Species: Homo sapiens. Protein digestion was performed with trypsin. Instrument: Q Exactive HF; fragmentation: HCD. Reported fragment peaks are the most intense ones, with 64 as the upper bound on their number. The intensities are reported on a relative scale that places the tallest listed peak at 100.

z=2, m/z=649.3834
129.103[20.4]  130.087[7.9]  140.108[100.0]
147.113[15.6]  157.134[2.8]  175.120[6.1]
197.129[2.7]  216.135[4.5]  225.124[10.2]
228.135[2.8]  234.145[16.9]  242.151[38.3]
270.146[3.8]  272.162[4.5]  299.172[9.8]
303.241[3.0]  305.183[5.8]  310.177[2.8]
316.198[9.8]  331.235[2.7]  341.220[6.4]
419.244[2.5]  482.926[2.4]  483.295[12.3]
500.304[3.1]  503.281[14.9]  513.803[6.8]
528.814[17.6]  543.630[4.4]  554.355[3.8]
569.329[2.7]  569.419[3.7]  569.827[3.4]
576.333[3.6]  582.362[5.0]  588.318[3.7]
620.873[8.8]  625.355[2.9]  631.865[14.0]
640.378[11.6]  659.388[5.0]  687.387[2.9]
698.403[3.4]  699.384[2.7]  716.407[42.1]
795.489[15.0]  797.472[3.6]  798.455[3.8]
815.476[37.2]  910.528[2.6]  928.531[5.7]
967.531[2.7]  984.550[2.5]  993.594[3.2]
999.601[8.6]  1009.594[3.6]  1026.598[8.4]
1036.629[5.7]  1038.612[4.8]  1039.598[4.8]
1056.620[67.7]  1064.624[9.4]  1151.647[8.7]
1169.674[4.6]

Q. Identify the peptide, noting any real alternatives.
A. GK[Propionyl]GK[Propionyl]VGRPTASK
P(correct): 90%

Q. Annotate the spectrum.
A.
129.103 → y1-H2O
130.087 → y1-NH3
147.113 → y1
216.135 → y2-H2O
225.124 → b2-NH3
234.145 → y2
242.151 → b2
270.146 → PTA internal
299.172 → b3
305.183 → y3
341.220 → GK[Propionyl]V internal
483.295 → b4
500.304 → y9^2
503.281 → y5
528.814 → y10^2
576.333 → b11^2
582.362 → b5
620.873 → y11^2
640.378 → parent-H2O^2
659.388 → y6
698.403 → y7-H2O
699.384 → y7-NH3
716.407 → y7
795.489 → b7
797.472 → y8-H2O
798.455 → y8-NH3
815.476 → y8
993.594 → b9
999.601 → y9
1036.629 → a10
1038.612 → y10-H2O
1039.598 → y10-NH3
1056.620 → y10
1064.624 → b10
1151.647 → b11

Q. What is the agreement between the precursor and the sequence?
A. Since the calculated m/z is 649.3830, the error works out to +0.7 ppm.

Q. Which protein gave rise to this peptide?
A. Nuclear ubiquitous casein and cyclin-dependent kinase substrate 1 (NUCKS1, Q9H1E3), residues 185 to 196.